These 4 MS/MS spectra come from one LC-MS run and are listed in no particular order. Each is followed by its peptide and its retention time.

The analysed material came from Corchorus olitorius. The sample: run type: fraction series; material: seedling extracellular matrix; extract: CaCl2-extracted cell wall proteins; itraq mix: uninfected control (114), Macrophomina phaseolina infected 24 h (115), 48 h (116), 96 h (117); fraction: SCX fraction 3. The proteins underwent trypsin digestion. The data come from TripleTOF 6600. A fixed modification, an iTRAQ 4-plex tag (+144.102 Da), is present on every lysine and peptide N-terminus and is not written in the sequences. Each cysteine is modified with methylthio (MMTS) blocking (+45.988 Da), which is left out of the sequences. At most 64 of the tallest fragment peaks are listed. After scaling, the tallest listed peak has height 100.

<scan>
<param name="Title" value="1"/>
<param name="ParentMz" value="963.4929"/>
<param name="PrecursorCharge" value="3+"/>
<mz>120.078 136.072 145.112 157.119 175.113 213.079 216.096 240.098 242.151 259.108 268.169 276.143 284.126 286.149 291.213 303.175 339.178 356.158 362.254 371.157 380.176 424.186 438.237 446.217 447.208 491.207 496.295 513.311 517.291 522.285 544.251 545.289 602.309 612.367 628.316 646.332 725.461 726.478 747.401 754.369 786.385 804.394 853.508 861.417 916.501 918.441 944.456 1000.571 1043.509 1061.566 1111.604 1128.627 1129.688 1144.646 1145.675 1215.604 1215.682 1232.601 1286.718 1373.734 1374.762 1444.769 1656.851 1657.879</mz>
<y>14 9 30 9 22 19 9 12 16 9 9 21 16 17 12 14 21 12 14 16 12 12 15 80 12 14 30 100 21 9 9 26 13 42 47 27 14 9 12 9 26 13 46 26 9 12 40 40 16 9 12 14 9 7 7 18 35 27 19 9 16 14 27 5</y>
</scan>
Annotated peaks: {"y3 +GAR": 303.175, "y5 +PL": 513.311, "y6 +V": 612.367, "y7 +I": 725.461, "y8 +Q": 853.508, "y9 +F": 1000.571, "y10 +Q": 1128.627, "y11 +S": 1215.682, "y12 +A": 1286.718, "y13 +S": 1373.734, "y14 +A": 1444.769, "y16 +PD": 1656.851, "b2 +WD": 446.217, "b3 +V": 545.289, "b4 +T": 646.332, "b6 +TG": 804.394, "b7 +G": 861.417, "b11": 1232.601, "y3-NH3": 286.149, "y5-NH3": 496.295, "y10-NH3": 1111.604, "b4-H2O": 628.316, "b6-H2O": 786.385, "b8-H2O": 944.456, "b9-H2O": 1043.509, "a3": 517.291, "int. SQ": 216.096, "int. PDAS": 371.157, "Imm-F": 120.078}
ID: WDVTTGGTVGNPDASASQFQIVPLGAR, 99%
RT (min): 39.3

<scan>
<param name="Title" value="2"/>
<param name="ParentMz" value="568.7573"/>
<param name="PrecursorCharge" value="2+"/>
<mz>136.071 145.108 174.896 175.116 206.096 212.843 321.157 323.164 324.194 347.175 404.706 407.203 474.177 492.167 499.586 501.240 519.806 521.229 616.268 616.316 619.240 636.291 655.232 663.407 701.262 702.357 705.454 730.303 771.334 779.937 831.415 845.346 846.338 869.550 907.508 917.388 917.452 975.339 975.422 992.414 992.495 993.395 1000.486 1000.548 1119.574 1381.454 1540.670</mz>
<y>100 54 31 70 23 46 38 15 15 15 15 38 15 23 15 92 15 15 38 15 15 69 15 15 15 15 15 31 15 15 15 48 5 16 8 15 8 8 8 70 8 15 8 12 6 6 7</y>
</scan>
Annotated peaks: {"y1 +R": 175.116, "y3 +YY": 501.240, "y4 +D": 616.268, "y5 +N": 730.303, "y6 +D": 845.346, "b2 +FD": 407.203, "y2-NH3": 321.157, "b4-NH3": 619.240, "whole tag": 145.108}
ID: FDNDYYR, 99%
RT (min): 9.2

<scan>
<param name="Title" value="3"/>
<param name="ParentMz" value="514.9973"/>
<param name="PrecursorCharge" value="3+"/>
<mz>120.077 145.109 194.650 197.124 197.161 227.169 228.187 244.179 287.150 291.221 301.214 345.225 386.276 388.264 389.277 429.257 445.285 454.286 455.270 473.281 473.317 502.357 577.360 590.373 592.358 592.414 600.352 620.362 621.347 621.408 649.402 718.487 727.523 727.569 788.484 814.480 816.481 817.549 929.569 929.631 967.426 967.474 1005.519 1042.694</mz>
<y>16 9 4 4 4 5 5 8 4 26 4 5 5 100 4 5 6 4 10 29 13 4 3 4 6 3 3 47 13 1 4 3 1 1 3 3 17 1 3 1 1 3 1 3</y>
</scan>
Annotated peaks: {"y2 +PK": 388.264, "y5 +ILL": 727.523, "b1 +V": 244.179, "b2 +T": 345.225, "b3 +Q": 473.281, "b4 +F": 620.362, "b6 +PV": 816.481, "b7 +I": 929.569, "b3-H2O": 455.270, "a3": 445.285, "a4": 592.358, "a6": 788.484, "whole tag": 145.109}
ID: VTQFPVILLPK, 99%
RT (min): 47.0

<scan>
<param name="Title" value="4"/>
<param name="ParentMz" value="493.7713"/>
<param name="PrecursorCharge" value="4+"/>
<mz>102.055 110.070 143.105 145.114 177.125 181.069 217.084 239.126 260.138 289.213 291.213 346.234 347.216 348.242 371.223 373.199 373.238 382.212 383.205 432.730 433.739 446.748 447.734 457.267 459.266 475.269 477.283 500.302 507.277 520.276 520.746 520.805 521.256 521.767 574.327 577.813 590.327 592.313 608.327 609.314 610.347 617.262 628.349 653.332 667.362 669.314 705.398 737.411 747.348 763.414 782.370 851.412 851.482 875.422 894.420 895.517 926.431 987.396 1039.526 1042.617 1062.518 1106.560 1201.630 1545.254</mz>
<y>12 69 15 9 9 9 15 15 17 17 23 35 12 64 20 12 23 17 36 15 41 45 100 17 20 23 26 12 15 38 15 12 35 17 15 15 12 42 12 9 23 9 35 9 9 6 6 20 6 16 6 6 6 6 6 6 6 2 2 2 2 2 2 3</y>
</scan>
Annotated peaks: {"y1 +K": 291.213, "y2 +G": 348.242, "y3 +E": 477.283, "y4 +D": 592.313, "y5 +L": 705.398, "b1 +D": 260.138, "b5": 628.349, "b6(2+) +H": 383.205, "b7(2+) +E": 447.734, "b8(2+) +F": 521.256, "b9(2+) +L": 577.813, "y3-H2O": 459.266, "b5-H2O": 610.347, "Imm-E": 102.055, "Imm-H": 110.070}
ID: DIPGTHEFLLLDEGK, 99%
RT (min): 44.8